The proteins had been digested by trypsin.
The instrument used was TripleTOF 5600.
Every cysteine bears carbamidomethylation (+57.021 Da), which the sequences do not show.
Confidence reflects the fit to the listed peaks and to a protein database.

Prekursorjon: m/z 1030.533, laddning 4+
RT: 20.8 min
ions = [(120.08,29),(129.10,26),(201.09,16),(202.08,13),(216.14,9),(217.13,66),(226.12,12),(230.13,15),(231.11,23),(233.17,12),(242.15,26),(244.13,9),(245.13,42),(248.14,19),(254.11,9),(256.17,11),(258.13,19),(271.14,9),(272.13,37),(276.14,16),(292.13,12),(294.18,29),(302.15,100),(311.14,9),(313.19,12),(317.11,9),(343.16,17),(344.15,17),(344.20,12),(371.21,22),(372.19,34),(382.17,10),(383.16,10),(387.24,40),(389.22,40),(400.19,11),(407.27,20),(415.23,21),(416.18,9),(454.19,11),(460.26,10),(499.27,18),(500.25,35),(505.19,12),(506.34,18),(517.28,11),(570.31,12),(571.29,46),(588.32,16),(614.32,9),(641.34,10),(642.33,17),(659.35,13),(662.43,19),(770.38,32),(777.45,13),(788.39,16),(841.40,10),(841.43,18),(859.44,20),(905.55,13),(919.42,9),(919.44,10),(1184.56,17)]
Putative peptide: QFLQAAEAIDDIPFGITSNSDVFSKYQLDKDGVVLFK - fairly confident, 90%
Elemental formula: C189H288N44O59 | Share of listed intensity explained: 82% | Cleavages seen: 13 of 36 | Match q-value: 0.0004 | Precursor neutral mass: 4118.103 Da | Residues whose order the peaks leave open: Q1-F2, I9-D29, G32-V33, F36-K37
What each peak is: 120.08 Imm-F; 129.10 y1-H2O; 201.09 int(AE); 202.08 int(SN); 216.14 int(SK); 217.13 int(PF-CO); 242.15 int(LQ); 244.13 int(DK); 245.13 int(PF); 248.14 a2; 254.11 int(AAE-H2O); 256.17 int(GVV); 258.13 b2-H2O; 271.14 int(QAA); 272.13 int(AAE); 276.14 b2; 292.13 int(YQ); 294.18 y2; 302.15 int(PFG); 313.19 int(LQA); 317.11 int(NSD); 343.16 int(AAEA); 344.15 int(IDD); 371.21 b3-H2O; 372.19 b3-NH3; 389.22 b3; 400.19 int(QAAE); 407.27 y3; 415.23 int(IPFG); 499.27 b4-H2O; 500.25 b4-NH3; 506.34 y4; 517.28 b4; 570.31 b5-H2O; 571.29 b5-NH3; 588.32 b5; 641.34 b6-H2O; 642.33 b6-NH3; 659.35 b6; 662.43 y6; 770.38 b7-H2O; 777.45 y7; 788.39 b7; 841.43 b8-H2O; 859.44 b8; 905.55 y8; 1184.56 b11-H2O